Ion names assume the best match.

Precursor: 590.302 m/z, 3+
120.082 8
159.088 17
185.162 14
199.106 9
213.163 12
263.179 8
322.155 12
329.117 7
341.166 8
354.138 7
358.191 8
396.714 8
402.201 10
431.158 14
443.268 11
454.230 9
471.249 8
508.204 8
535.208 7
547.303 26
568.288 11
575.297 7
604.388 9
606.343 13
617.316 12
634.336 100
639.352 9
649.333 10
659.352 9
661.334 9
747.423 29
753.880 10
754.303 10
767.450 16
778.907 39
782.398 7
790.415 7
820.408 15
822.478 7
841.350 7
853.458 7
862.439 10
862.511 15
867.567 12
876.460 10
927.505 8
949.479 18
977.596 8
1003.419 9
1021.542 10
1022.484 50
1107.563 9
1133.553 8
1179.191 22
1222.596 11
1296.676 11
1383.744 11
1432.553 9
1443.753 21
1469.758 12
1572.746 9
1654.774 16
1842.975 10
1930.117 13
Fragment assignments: y4 547.303; y6 +LS 747.423; y7 +D 862.439; y8 +S 949.479; y11^3 +IYW 471.249; b3 +SNR 358.191; b5 +IY 634.336; b6 +W 820.408; b7^2 +S 454.230; b8 +D 1022.484; b9^2 +L 568.288; b10 +S 1222.596; b12^2 +QR 753.880; b3-NH3 341.166; b5-NH3 617.316; b6-NH3^2 402.201; a5 606.343
Interpretation: SNRIYWSDLSQRMI
Certainty: 99%
Modifications: none; Intensity explained: 40%; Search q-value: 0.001; Protein match: Low-density lipoprotein receptor (LDLR, P01130); Location: 438-451; Species: Homo sapiens; Order not shown by the fragments: S1-R3, I4-Y5, Q11-R12, M13-I14

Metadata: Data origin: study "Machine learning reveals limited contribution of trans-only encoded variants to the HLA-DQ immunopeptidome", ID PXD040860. The biological source of the sample is Homo sapiens. Experimental condition: run type: fraction series; strain: IHW09023; material: HLA-homozygous B lymphoblastoid cells; medium: RPMI with 15% fetal bovine serum and sodium pyruvate; extract: HLA-DQ-bound peptides (SPVL3 antibody affinity eluate); fraction: RP-HPLC fraction 23. Measurement was carried out with no protease digestion. Mass spectrometer: TripleTOF 5600.